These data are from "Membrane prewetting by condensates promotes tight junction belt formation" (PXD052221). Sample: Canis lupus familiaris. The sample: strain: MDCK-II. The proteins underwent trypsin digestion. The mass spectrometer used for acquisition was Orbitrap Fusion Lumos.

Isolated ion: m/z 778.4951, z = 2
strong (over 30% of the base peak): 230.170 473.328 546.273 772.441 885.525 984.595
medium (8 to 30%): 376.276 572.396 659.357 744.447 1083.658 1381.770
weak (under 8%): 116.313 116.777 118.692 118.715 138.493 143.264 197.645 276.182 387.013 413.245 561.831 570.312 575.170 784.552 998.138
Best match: [+229.1629]-GGSDILLVVPK[+229.1629]
Probability: 99%
Modified residues: a TMT 6/10/11-plex tag on the N-terminus and a TMT 6/10/11-plex tag on K11
Monoisotopic mass: 1554.9751 Da
Precursor error: +0.4 ppm
Intensity explained: 83%
Residues whose order the peaks leave open: G1-D4
Annotation:
cleaved tag: 230.170
y1: 376.276
y2: 473.328
b4: 546.273
y3: 572.396
b5: 659.357
a6: 744.447
b6: 772.441
y5: 784.552
b7: 885.525
b8: 984.595
b9: 1083.658